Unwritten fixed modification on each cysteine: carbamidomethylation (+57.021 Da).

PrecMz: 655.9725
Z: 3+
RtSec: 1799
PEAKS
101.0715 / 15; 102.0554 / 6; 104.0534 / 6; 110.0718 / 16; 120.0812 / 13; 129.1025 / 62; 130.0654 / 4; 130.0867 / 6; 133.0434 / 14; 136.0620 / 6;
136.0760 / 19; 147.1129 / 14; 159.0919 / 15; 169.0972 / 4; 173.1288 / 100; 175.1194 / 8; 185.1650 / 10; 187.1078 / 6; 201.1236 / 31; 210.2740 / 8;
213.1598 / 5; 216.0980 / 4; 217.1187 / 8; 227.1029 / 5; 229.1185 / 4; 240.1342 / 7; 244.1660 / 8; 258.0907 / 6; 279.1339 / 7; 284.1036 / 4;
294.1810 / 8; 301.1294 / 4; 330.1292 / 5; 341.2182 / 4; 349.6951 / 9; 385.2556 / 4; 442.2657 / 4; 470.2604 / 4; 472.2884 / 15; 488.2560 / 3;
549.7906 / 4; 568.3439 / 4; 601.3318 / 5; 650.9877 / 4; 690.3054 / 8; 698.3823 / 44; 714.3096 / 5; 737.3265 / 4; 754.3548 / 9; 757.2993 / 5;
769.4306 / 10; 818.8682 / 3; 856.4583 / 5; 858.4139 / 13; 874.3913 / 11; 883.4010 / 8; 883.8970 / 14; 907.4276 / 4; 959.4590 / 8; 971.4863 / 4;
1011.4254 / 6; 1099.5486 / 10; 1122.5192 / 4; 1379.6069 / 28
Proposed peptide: TVEEKPCYTCPESPIR - 99%
Modifications: only the fixed ones; Monoisotopic mass: 1964.8972 Da; Error: -0.8 ppm; Order not shown by the fragments: T1-V2, P6-C7, P14-I15
Peak annotations:
* 102.0554 = immonium E
* 133.0434 = immonium C(cam)
* 136.0760 = immonium Y
* 173.1288 = a2
* 175.1194 = y1
* 201.1236 = b2
* 227.1029 = internal-PE
* 229.1185 = internal-VE
* 258.0907 = internal-PC
* 349.6951 = y6(2+)
* 385.2556 = y3
* 472.2884 = y4
* 601.3318 = y5
* 690.3054 = y11(2+)
* 698.3823 = y6
* 754.3548 = y12(2+)
* 818.8682 = y13(2+)
* 858.4139 = y7
* 874.3913 = y14-H2O(2+)
* 883.4010 = y14(2+)
* 883.8970 = y14(2+) iso1
* 959.4590 = y8
* 1122.5192 = y9
* 1379.6069 = y11

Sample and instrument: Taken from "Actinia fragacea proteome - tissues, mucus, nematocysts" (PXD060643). Source organism: Actinia fragacea. Sample details: extract: SDT buffer protein extract, trypsin digest. The peptides result from digestion with trypsin. Acquired on Q Exactive HF with HCD.